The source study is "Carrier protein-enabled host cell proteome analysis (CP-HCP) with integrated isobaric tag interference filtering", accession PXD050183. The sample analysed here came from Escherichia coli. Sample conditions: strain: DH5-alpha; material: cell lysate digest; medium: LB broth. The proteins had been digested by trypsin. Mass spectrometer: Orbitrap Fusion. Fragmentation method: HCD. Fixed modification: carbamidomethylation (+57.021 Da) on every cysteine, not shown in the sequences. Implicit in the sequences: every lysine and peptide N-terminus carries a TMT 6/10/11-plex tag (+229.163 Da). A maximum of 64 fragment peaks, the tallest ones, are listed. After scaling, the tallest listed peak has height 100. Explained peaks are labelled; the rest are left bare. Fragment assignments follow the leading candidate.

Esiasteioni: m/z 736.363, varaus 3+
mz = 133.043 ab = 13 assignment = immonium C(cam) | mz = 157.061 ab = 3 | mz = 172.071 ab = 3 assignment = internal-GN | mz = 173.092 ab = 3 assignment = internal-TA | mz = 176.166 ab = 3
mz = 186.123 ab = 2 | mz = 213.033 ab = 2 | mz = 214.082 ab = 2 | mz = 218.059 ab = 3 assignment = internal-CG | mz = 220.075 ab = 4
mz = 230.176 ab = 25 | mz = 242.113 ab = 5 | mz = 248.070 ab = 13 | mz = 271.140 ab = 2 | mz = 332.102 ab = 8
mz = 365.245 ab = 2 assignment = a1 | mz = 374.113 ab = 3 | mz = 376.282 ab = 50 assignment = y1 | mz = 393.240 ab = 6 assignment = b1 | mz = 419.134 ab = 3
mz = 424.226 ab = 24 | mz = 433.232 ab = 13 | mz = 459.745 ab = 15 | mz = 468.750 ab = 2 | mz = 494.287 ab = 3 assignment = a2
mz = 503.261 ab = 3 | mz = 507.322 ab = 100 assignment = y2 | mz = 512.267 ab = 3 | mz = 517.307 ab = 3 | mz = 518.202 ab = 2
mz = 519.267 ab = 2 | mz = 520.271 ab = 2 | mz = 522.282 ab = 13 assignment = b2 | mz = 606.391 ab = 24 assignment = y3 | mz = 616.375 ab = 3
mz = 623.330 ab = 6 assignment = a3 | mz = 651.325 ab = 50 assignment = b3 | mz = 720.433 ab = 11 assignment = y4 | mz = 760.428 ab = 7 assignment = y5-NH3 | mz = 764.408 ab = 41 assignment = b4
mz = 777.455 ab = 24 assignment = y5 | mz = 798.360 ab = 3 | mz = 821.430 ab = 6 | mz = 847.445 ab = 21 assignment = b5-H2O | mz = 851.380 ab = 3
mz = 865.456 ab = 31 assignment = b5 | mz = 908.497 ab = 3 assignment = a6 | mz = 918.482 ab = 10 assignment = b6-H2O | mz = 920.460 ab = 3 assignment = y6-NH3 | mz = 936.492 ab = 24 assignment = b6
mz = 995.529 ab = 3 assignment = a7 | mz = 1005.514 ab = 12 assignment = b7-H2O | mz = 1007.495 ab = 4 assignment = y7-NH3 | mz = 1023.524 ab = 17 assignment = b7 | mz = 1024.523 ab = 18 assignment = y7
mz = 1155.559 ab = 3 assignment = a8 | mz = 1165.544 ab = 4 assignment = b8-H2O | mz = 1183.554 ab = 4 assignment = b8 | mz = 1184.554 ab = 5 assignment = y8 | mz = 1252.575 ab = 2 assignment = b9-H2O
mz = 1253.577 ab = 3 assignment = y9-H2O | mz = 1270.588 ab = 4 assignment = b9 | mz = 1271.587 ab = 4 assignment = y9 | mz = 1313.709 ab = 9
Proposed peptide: YEEITASCSCGNVMK, probability 0.99
Elemental formula: C86[13C]8H153N21[15N]2O31S3; Bond coverage: 14 of 14; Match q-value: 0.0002; Source protein: Large ribosomal subunit protein bL31 (rpmE, P0A7N0); Precursor neutral mass: 2206.067 Da